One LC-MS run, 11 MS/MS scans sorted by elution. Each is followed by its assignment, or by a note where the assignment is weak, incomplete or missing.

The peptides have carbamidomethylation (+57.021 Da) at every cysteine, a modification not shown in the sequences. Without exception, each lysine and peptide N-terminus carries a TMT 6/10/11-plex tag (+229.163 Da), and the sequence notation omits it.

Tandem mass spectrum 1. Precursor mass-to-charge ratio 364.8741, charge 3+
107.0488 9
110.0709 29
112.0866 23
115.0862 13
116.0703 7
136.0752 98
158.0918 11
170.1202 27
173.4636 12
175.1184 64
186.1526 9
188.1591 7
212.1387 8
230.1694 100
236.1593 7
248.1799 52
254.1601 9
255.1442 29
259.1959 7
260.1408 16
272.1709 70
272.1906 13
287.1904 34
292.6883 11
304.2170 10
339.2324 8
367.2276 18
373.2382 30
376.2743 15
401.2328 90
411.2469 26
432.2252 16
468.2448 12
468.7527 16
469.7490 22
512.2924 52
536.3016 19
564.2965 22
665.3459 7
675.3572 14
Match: GNYTRPR (confidence 99%)
Fragment matches:
mz,ion
112.09,imm R-NH3
136.08,imm Y
158.09,y1-NH3
175.12,y1
230.17,whole tag
254.16,y2-H2O
255.14,y2-NH3
259.20,a1
272.17,y2
287.19,b1
373.24,a2
401.23,b2
411.25,y3-NH3
512.29,y4-NH3
536.30,a3
564.30,b3
665.35,b4
675.36,y5-NH3

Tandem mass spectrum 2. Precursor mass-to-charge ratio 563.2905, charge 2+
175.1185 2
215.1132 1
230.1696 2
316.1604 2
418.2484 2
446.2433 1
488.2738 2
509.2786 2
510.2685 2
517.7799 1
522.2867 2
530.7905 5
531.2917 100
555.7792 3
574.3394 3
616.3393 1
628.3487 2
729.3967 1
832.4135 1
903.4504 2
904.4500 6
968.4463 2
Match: SEM(ox)VTTGR (confidence 90%)
Fragment matches:
mz,ion
175.12,y1
215.11,y2-NH3
230.17,whole tag
316.16,y3-NH3
418.25,a2
446.24,b2
531.29,precursor-CH4SO^2
616.34,y6-CH4SO
628.35,b4-CH4SO
729.40,b5-CH4SO

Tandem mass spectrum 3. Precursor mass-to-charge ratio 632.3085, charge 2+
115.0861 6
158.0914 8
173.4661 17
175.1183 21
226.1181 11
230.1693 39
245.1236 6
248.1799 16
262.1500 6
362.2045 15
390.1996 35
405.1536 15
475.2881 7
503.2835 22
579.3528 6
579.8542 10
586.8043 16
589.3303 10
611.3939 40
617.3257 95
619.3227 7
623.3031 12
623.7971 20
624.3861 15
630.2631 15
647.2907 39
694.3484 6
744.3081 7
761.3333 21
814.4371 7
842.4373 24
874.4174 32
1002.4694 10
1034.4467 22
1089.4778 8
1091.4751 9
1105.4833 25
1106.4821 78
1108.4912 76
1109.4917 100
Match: CLNPQCSR (confidence 99%)
Fragment matches:
mz,ion
158.09,y1-NH3
175.12,y1
226.12,internal PQ
230.17,whole tag
245.12,y2-NH3
262.15,y2
362.20,a1
390.20,b1
405.15,y3-NH3
475.29,a2
503.28,b2
589.33,a3
617.33,b3
623.30,precursor-H2O^2
623.80,precursor-NH3^2
630.26,y5-NH3
647.29,y5
744.31,y6-NH3
761.33,y6
814.44,a5
842.44,b5
874.42,y7
1002.47,b6

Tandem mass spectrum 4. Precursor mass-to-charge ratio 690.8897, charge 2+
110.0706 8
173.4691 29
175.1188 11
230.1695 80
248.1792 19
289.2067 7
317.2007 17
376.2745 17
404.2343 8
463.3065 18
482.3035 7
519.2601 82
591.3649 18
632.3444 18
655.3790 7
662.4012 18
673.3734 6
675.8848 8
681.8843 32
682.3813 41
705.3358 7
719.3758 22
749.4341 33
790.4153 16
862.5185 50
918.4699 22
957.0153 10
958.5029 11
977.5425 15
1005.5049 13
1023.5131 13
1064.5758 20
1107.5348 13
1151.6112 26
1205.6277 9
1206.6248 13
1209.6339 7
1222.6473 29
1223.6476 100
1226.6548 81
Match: SSDLSAQSK (confidence 99%)
Fragment matches:
mz,ion
230.17,whole tag
289.21,a1
317.20,b1
376.27,y1
404.23,b2
463.31,y2
519.26,b3
591.36,y3
632.34,b4
662.40,y4
681.88,precursor-H2O^2
682.38,precursor-NH3^2
719.38,b5
749.43,y5
790.42,b6
862.52,y6
918.47,b7
977.54,y7
1005.50,b8
1064.58,y8

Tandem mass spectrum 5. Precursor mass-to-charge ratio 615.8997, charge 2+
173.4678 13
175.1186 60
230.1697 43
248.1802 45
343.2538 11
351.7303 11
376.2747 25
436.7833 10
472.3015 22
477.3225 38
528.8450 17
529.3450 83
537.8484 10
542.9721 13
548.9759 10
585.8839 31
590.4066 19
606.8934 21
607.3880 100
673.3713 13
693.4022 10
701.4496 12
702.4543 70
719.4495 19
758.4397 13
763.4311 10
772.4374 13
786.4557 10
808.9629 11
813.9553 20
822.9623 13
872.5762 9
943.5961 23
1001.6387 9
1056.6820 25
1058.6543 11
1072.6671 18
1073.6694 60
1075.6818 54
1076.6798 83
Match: KDVAALR (confidence 85%)
Fragment matches:
mz,ion
175.12,y1
230.17,whole tag
436.78,b4^2
472.30,b5^2
528.85,b6^2
529.35,y5
606.89,precursor-H2O^2
607.39,precursor-NH3^2
702.45,b2
943.60,b5
1056.68,b6

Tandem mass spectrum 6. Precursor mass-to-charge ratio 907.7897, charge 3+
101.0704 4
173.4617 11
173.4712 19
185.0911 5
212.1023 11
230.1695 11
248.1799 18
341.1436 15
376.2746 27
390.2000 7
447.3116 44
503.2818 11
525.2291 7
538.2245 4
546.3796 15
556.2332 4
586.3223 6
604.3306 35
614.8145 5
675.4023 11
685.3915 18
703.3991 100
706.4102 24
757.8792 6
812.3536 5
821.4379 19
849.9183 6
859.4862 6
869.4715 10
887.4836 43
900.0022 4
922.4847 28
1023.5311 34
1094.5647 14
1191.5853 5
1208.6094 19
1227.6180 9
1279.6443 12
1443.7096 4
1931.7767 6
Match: CITVPSPNESQANATTDCVAK (confidence 99%)
Fragment matches:
mz,ion
101.07,imm Q
185.09,internal PS
212.10,internal PN
230.17,whole tag
341.14,internal PNE
376.27,y1
390.20,b1
447.31,y2
503.28,b2
525.23,internal PSPNE
546.38,y3
556.23,internal PNESQ
586.32,b3-H2O
604.33,b3
675.40,a4
685.39,b4-H2O
703.40,b4
706.41,y4
821.44,y5
859.49,a6
869.47,b6-H2O
887.48,b6
922.48,y6
1023.53,y7
1094.56,y8
1191.59,y9-NH3
1208.61,y9
1227.62,b9
1279.64,y10

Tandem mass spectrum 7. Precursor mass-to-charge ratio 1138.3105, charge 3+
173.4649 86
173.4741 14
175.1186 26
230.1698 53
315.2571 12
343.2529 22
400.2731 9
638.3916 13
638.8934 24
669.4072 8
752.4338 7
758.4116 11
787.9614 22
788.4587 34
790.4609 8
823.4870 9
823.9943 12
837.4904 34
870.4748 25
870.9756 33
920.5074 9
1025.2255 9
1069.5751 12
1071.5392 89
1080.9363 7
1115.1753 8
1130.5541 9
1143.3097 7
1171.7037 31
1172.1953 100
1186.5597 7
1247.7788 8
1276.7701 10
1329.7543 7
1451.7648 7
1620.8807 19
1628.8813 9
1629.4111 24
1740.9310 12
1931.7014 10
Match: IGINYQKPMAVPVKDPSEGGLAAVDR (confidence 90%)
Fragment matches:
mz,ion
175.12,y1
230.17,whole tag
315.26,a1
343.25,b1
400.27,b2
638.39,b7^2
669.41,internal PVKD
752.43,b9^2
758.41,y8
787.96,b10^2
788.46,b10^2+i
790.46,b5
837.49,b11^2
870.47,y15^2
870.98,y15^2+i
1069.58,y19^2
1071.54,y11
1171.70,b15^2
1186.56,y12

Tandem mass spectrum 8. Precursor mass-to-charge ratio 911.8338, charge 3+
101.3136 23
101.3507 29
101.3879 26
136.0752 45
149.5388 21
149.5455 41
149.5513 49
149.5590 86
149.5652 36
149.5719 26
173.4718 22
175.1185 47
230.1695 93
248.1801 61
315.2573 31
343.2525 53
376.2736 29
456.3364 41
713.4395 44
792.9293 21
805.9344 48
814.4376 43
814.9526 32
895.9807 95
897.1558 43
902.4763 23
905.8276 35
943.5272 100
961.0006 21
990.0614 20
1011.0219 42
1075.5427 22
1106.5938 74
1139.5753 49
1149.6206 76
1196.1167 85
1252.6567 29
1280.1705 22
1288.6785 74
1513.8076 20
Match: LLQETEYPPQRPALLQTSTYR (confidence 90%)
Fragment matches:
mz,ion
136.08,imm Y
175.12,y1
230.17,whole tag
315.26,a1
343.25,b1
456.34,b2
713.44,b4
792.93,b11^2
805.93,y14-NH3^2
814.44,y14^2
895.98,y15^2
905.83,precursor-H2O^3
943.53,b6
990.06,b15^2
1011.02,y17^2
1075.54,y18^2
1106.59,b7
1139.58,y19^2
1149.62,y10
1196.12,y20^2
1280.17,b20^2
1513.81,y13-NH3

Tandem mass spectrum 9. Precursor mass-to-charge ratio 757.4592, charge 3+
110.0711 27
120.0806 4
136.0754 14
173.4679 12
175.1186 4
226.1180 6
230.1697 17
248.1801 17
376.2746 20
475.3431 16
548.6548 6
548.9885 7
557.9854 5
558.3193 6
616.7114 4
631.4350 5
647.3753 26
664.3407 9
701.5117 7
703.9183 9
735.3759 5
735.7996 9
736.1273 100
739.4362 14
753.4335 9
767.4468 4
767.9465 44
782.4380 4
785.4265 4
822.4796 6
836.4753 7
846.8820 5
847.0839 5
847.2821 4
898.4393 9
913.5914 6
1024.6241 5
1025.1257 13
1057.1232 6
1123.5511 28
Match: SGVGIAAM(ox)GVLRPDLIVK (confidence 60%)
Fragment matches:
mz,ion
230.17,whole tag
376.27,y1
475.34,y2
701.51,y4
736.13,precursor-CH4SO^3
785.43,b14^2
913.59,y6

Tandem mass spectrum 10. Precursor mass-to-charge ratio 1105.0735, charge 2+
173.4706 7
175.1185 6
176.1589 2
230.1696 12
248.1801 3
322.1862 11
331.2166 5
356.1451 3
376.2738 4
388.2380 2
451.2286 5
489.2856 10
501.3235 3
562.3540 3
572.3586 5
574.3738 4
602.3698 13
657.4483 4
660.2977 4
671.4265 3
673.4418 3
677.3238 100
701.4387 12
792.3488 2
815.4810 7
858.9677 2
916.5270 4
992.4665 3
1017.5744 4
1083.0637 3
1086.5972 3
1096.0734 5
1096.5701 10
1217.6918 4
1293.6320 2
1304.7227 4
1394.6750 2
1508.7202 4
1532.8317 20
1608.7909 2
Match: TGTLVNTTSLSIDPEEFR (confidence 99%)
Fragment matches:
mz,ion
175.12,y1
230.17,whole tag
322.19,y2
331.22,b1
356.15,internal PEE
388.24,b2
451.23,y3
489.29,b3
574.37,a4
602.37,b4
660.30,y5-NH3
673.44,a5
677.32,y5
701.44,b5
792.35,y6
815.48,b6
916.53,b7
992.47,y8
1017.57,b8
1086.60,b9-H2O
1096.07,precursor-H2O^2
1096.57,precursor-NH3^2
1217.69,b10
1293.63,y11
1304.72,b11
1394.68,y12
1508.72,y13
1532.83,b13

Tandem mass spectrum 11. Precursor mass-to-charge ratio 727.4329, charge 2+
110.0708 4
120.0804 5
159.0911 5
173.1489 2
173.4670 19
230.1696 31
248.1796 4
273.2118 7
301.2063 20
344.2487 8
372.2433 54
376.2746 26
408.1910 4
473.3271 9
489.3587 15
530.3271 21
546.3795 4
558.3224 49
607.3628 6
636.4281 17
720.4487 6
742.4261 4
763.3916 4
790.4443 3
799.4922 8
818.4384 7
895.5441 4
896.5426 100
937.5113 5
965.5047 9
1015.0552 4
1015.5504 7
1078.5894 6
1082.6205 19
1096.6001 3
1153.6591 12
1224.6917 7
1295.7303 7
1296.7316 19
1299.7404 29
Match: AAWPYFLK (confidence 99%)
Fragment matches:
mz,ion
120.08,imm F
159.09,imm W
230.17,whole tag
273.21,a1
301.21,b1
344.25,a2
372.24,b2
376.27,y1
408.19,internal PYF
489.36,y2
530.33,a3
558.32,b3
636.43,y3
790.44,a5
799.49,y4
818.44,b5
896.54,y5
937.51,a6
965.50,b6
1078.59,b7
1082.62,y6
1153.66,y7

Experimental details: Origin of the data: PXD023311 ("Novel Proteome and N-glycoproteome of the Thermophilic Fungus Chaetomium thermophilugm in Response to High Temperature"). Biological source: Thermochaetoides thermophila. Experimental condition: strain: CGMCC 3.17990; material: mycelium; medium: CCM medium; time: 3 days growth; temperature: 30, 50 and 55 °C mixed in one TMT set; fraction: 16. Digestion protease: trypsin. Instrument and fragmentation method: Q Exactive Plus, HCD.